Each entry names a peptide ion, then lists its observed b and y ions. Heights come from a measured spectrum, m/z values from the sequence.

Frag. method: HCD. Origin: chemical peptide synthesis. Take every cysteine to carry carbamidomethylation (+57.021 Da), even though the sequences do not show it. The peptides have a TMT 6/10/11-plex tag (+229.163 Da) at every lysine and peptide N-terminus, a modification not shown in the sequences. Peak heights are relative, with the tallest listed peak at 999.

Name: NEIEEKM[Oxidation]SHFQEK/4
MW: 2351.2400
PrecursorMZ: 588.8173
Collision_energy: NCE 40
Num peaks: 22
344.213 135 b1
376.276 999 y1
459.256 152 y5++
473.256 593 b2
503.615 186 y8+++
505.318 914 y2
524.941 51 b9+++
576.289 51 y7++
586.340 305 b3
601.345 677 b6++
627.338 34 y11+++
633.377 931 y3
670.352 51 y12+++
674.863 203 b7++
715.382 322 b4
718.379 237 b8++
754.918 305 y8++
780.445 779 y4
786.908 68 b9++
844.425 220 b5
917.504 102 y5
1004.536 85 y6

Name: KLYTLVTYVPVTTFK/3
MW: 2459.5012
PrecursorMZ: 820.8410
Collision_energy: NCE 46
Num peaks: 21
294.218 70 b1++
350.760 170 b2++
376.276 310 y1
432.291 480 b3++
482.815 999 b4++
523.344 240 y2
539.357 779 b5++
587.428 220 b1
588.891 300 b6++
624.392 170 y3
639.415 100 b7++
700.512 90 b2
725.440 210 y4
824.508 50 y5
863.576 90 b3
921.561 160 y6
964.623 120 b4
1020.629 20 y7
1077.707 90 b5
1176.776 30 b6
1277.823 10 b7

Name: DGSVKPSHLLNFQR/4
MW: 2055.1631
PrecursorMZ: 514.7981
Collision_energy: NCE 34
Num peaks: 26
175.119 90 y1
303.178 30 y2
345.197 30 b1
395.732 10 y6++
422.912 450 b8+++
450.246 100 y3
460.606 180 b9+++
464.262 60 y7++
473.292 999 b5++
489.251 70 b3
498.301 50 b10+++
521.818 40 b6++
536.315 70 b11+++
564.289 440 y4
565.335 789 b7++
571.332 20 y13+++
585.338 20 b12+++
588.319 30 b4
628.024 20 b13+++
633.864 519 b8++
677.373 500 y5
690.406 20 b9++
790.457 170 y6
927.516 10 y7
1014.548 10 y8
1111.601 10 y9

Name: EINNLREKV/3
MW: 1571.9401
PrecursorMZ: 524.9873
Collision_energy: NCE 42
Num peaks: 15
359.213 789 b1
380.748 49 y4++
437.290 123 y5++
472.297 567 b2
475.344 555 y2
485.288 148 b6++
494.311 62 y6++
549.809 123 b7++
551.333 111 y7++
586.340 839 b3
604.387 654 y3
607.875 419 y8++
700.383 999 b4
813.467 173 b5
1098.610 37 b7

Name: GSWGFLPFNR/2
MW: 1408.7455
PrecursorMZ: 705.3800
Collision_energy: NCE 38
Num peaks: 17
175.119 710 y1
287.192 244 b1
289.162 67 y2
374.224 311 b2
436.230 44 y3
533.283 533 y4
560.303 178 b3
617.324 488 b4
646.367 133 y5
764.393 999 b5
793.436 67 y6
850.457 333 y7
877.477 666 b6
974.530 22 b7
1036.536 89 y8
1121.598 22 b8
1123.568 67 y9

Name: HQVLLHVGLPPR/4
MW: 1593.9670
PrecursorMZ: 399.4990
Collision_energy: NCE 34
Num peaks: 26
175.119 360 y1
184.118 120 b1++
185.116 90 y3++
248.147 250 b2++
272.172 210 y2
297.682 350 b3++
319.866 100 b6+++
354.224 410 b4++
367.229 450 b1
369.224 739 y3
371.896 40 b8+++
388.232 130 y7++
410.766 90 b5++
444.774 20 y8++
479.295 210 b6++
482.309 130 y4
495.288 220 b2
501.316 20 y9++
539.330 999 y5
557.340 60 b8++
594.356 230 b3
638.398 260 y6
707.440 350 b4
775.457 80 y7
820.524 390 b5
888.541 30 y8

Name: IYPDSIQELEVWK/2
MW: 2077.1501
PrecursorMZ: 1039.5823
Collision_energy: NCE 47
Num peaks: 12
343.254 999 b1
376.276 360 y1
506.318 300 b2
562.355 190 y2
661.423 50 y3
718.397 170 b4
790.466 20 y4
805.429 110 b5
903.550 10 y5
918.513 30 b6
1046.572 20 b7
1175.615 20 b8

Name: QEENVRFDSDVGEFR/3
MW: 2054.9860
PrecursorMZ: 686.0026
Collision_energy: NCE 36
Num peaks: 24
120.081 290 F immonium
175.119 354 y1
322.187 967 y2
358.229 161 b1
487.271 193 b2
493.267 161 b6++
508.251 97 y4
607.320 741 y5
616.314 258 b3
624.315 419 b8++
720.847 97 y12++
722.347 64 y6
725.344 999 b10++
730.357 354 b4
774.878 64 b11++
785.368 64 y13++
803.389 226 b12++
809.379 322 y7
829.425 97 b5
849.890 64 y14++
867.910 483 b13++
924.406 129 y8
941.444 97 b14++
1071.474 129 y9

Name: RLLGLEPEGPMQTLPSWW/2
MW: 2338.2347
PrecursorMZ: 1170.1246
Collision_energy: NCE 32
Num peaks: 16
205.097 60 y1
386.271 70 b1
391.176 440 y2
575.261 999 y4
612.439 100 b3
688.345 90 y5
775.932 460 b12++
782.545 160 b5
826.456 989 b13++
882.998 869 b14++
911.588 460 b6
975.040 220 b16++
1068.080 110 b17++
1137.683 220 b8
1194.704 90 b9
1764.988 100 b14

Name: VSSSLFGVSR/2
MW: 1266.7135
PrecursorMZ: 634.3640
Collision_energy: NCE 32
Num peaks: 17
175.119 539 y1
262.151 60 y2
329.239 450 b1
416.271 170 b2
418.241 100 y4
503.303 90 b3
565.309 100 y5
590.335 210 b4
678.393 80 y6
703.419 529 b5
765.425 150 y7
850.487 330 b6
852.457 280 y8
907.509 749 b7
939.489 999 y9
1006.577 380 b8
1093.609 330 b9

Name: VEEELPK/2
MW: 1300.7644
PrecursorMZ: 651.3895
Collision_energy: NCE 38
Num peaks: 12
329.239 250 b1
376.276 120 y1
458.281 200 b2
473.328 999 y2
586.413 160 y3
587.324 190 b3
715.455 80 y4
716.366 589 b4
829.450 380 b5
844.498 90 y5
926.503 10 b6
973.540 110 y6

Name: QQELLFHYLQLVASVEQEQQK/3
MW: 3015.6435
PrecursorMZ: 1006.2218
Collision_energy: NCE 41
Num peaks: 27
120.081 320 F immonium
358.229 110 b1
376.276 380 y1
486.287 90 b2
504.334 240 y2
563.316 959 b7++
615.330 410 b3
632.393 210 y3
644.848 430 b8++
701.390 250 b9++
728.414 619 b4
744.417 20 y11++
761.435 130 y4
765.419 230 b10++
821.961 40 b11++
841.498 909 b5
871.496 20 b12++
889.494 90 y5
988.567 999 b6
1018.537 110 y6
1117.605 40 y7
1125.625 80 b7
1204.637 70 y8
1275.674 90 y9
1288.689 20 b8
1374.743 40 y10
1487.827 20 y11